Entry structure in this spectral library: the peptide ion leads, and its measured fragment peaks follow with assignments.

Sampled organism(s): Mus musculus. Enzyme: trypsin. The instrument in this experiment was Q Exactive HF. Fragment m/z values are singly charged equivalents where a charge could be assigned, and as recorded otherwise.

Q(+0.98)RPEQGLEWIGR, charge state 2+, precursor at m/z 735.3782
115.021	2	?
130.065	3	?
133.060	3	?
134.993	3	?
159.091	4	imm W
160.042	4	?
175.118	9	y1+
176.020	3	?
178.053	29	?
201.122	2	?
210.025	24	?
212.021	2	?
217.869	2	?
218.211	2	?
227.102	3	?
248.368	2	?
260.039	2	?
269.124	13	b2-NH3+
279.135	2	?
284.039	2	?
286.150	6	b2+
295.433	2	?
325.185	2	?
326.145	3	?
346.941	2	?
380.926	3	?
389.957	4	?
390.966	5	?
404.153	3	?
412.221	2	?
465.957	4	?
512.247	4	b4+
525.357	2	?
531.301	10	y4+
600.990	3	?
737.095	2	?
830.440	4	y7+
939.442	7	b8+
958.499	3	y8+
1184.604	11	y10+
1185.586	6	?
1340.695	19	y11+
1451.735	24	?
1469.737	100	precursor+
How sure: almost certain, 99%

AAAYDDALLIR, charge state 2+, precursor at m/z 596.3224
84.044	6	?
85.010	6	?
86.096	51	imm L/I
87.055	4	?
91.058	4	?
92.016	7	?
101.071	5	?
102.055	5	?
104.053	15	?
110.071	11	?
115.086	43	a2+
120.080	16	?
129.102	4	?
136.076	73	imm Y
143.081	59	b2+
143.092	4	?
147.113	4	?
155.080	5	?
157.133	42	?
160.042	5	?
166.086	11	?
169.097	21	?
171.076	13	?
175.118	18	y1+
178.053	36	?
182.081	6	?
183.113	5	?
183.149	6	?
185.128	31	?
187.144	7	?
201.123	10	?
207.112	25	?
208.009	13	?
210.025	26	?
211.143	5	?
214.118	25	b3+
215.139	4	?
219.079	49	?
228.134	4	?
229.117	6	?
229.154	37	?
235.108	6	?
247.074	21	?
256.128	13	?
279.097	6	?
285.009	4	?
286.006	9	?
288.203	9	y2+
297.126	12	?
299.061	7	?
300.155	100	internal DAL
350.136	4	internal AYD
355.070	4	?
355.198	6	?
356.070	5	?
357.066	14	?
401.285	7	y3+
475.003	4	?
514.367	14	y4+
585.407	26	y5+
700.433	26	y6+
815.459	41	y7+
978.519	21	y8+
1049.545	6	?
How sure: almost certain, 99%

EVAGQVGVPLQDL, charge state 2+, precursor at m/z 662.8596
101.071	46	imm Q
110.071	9	?
115.086	11	?
120.080	35	?
129.066	15	?
129.102	15	?
132.102	65	y1+
136.075	24	?
157.097	10	?
159.091	11	?
166.086	16	?
171.112	8	?
173.128	11	?
178.053	17	?
183.113	18	?
183.149	80	?
186.087	18	?
187.107	8	?
200.139	13	?
201.123	49	a2+
210.024	24	?
211.144	69	?
212.092	12	?
226.082	8	?
226.118	11	?
227.066	11	?
228.134	13	internal VAG
228.171	12	?
229.118	38	b2+
240.134	13	?
242.150	17	?
244.092	26	?
247.129	44	y2+
257.124	49	internal AGQ
282.144	15	b3-H2O+
285.155	9	internal GQV
286.139	14	?
311.171	12	?
339.165	19	b4-H2O+
339.202	100	internal PLQ
340.150	10	?
356.192	21	internal VAGQ
357.176	73	b4+
358.154	8	?
374.202	8	?
375.186	33	y3+
385.209	17	?
410.239	9	?
413.212	9	?
437.204	9	?
454.229	94	internal PLQD
456.240	18	?
467.223	18	b5-H2O+
485.237	11	b5+
539.276	10	?
566.294	20	b6-H2O+
568.297	13	y5-NH3+
585.323	94	y5+
596.302	8	?
623.313	10	b7-H2O+
624.298	15	b7-NH3+
641.319	17	b7+
722.375	15	b8-H2O+
740.384	14	b8+
How sure: almost certain, 99%